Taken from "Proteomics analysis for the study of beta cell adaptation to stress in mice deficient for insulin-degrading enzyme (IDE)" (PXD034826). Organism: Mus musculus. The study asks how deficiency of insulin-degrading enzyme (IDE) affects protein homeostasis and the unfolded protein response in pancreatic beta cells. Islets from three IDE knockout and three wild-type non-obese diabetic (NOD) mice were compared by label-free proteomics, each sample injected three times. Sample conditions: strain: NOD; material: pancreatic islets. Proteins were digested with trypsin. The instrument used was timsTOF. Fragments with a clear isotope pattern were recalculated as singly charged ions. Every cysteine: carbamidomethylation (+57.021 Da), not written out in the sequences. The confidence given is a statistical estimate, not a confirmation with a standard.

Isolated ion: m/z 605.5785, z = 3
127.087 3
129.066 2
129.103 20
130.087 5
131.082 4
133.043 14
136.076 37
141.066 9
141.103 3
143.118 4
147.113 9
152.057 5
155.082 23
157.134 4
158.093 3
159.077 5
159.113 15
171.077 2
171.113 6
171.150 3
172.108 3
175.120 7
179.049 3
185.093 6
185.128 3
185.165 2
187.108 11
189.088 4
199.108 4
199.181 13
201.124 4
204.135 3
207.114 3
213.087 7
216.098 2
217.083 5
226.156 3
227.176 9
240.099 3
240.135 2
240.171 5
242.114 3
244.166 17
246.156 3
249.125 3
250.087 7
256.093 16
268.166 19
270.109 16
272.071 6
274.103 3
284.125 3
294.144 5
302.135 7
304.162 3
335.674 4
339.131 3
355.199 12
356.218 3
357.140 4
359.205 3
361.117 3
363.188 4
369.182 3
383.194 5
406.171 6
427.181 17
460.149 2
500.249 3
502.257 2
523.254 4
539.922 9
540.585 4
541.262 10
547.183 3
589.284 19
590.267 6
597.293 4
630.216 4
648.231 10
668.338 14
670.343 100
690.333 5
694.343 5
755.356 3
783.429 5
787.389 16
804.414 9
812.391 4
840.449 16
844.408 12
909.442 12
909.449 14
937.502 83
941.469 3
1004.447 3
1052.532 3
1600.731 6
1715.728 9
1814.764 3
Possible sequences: {"SPCSDTYCGPTPESEK": 0.99}
Molecular formula: C73H111N19O31S2 | Bond coverage: 10 of 15 | Source protein: Carboxypeptidase B (Cpb1, B2RS76) | Position in protein: 264-279 | Protein's organism: Mus musculus | Neutral mass: 1813.714 Da | Residues the ladder does not order: S1-P2, C3-D5, P12-E13, S14-E15
Fragment matches: y1 at 147.113; y3 at 363.188; y5 at 589.284; y6 at 690.333; y7 at 787.389; y8 at 844.408; y9 at 1004.447; b2 at 185.093; b5 at 547.183; b6 at 648.231; y1-H2O at 129.103; y1-NH3 at 130.087; b6-H2O at 630.216; imm(C(cam)) at 133.043; imm(Y) at 136.076